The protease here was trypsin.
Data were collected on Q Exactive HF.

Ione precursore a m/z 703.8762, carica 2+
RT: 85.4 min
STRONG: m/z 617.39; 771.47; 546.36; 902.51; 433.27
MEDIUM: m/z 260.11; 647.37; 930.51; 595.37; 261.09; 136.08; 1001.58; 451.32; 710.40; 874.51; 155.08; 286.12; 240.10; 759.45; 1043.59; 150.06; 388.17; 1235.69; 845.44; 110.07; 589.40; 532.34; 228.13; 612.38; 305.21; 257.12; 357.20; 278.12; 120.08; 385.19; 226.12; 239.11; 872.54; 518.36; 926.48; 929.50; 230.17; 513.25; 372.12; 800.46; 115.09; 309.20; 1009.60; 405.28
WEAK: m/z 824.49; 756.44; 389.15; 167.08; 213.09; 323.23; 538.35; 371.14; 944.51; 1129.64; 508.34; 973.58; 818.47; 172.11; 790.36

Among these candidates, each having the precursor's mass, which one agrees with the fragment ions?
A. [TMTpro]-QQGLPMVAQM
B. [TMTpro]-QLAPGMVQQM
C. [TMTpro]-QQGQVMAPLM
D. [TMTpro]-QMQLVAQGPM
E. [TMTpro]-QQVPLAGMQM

[TMTpro]-QLAPGMVQQM, labeled B. Matched b and y ions stand at 4 for A, 10 for B, 2 for C, 2 for D and 4 for E.

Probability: 0.99
Fragment ions:
- y1, 150.06
- internal-PG, 155.08
- internal-APG, 226.12
- internal-VQ, 228.13
- internal-QQ, 257.12
- y2-H2O, 260.11
- y2-NH3, 261.09
- y2, 278.12
- internal-PGM, 286.12
- tag ion, 305.21
- internal-PGMV, 385.19
- y3-H2O, 388.17
- y3-NH3, 389.15
- a1, 405.28
- b1, 433.27
- internal-PGMVQ, 513.25
- a2, 518.36
- b2, 546.36
- a3, 589.40
- b3, 617.39
- b5, 771.47
- y7, 790.36
- a6, 874.51
- b6, 902.51
- a7, 973.58
- b7, 1001.58
- b8, 1129.64